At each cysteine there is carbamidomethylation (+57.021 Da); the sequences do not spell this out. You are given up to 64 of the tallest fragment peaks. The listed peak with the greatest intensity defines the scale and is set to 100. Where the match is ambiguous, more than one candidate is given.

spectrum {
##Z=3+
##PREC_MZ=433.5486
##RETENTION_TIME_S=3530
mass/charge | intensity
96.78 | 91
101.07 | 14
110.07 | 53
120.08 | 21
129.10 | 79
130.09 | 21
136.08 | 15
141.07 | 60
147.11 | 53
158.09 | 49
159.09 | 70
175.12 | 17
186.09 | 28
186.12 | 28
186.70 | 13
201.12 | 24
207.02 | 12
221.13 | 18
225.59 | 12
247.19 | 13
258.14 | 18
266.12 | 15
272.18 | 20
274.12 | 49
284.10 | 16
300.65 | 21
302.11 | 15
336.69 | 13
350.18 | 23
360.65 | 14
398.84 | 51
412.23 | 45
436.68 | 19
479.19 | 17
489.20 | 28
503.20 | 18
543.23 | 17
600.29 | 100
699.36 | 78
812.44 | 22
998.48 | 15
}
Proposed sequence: NADWIVGMHQK (0.99)
PTMs: none | Chemical formula: C57H87N17O16S | Theoretical neutral mass: 1297.6237 Da | Precursor mass error: +0.2 ppm | Intensity explained: 58% | Backbone bonds with an ion: 6 of 10 | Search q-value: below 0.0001 | Protein: Heptaprenylglyceryl phosphate synthase (pcrB, O34790) | Measured neutral mass: 1297.624 Da | Order not fixed by the main ion series: N1-A2, D3-W4, G7-M8, H9-Q10
Labelled peaks: y1 147.11 | y3 412.23 | y5 600.29 | y5^2 300.65 | y6^2 350.18 | y7 812.44 | b2 186.09 | b6 699.36 | y1-18 129.10 | y1-17 130.09 | y2-17 258.14 | a2 158.09 | int. HQ 266.12 | int. DW-28 274.12 | int. DW 302.11 | imm Q 101.07 | imm H 110.07 | imm W 159.09

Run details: Species listed for the study: Escherichia coli and Bacillus subtilis subsp. subtilis 6051-HGW. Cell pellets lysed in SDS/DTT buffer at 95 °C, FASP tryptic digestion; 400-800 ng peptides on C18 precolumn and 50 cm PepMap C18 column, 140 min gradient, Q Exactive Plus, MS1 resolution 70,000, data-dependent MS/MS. Sample details: strain: ATCC 6051; material: cells; medium: Bacillus minimal medium with glucose; treatment: glucose-2-13C labeling; dose: 0% 13C2 glucose (natural abundance). The protease used was trypsin. Acquisition: HCD on Q Exactive Plus.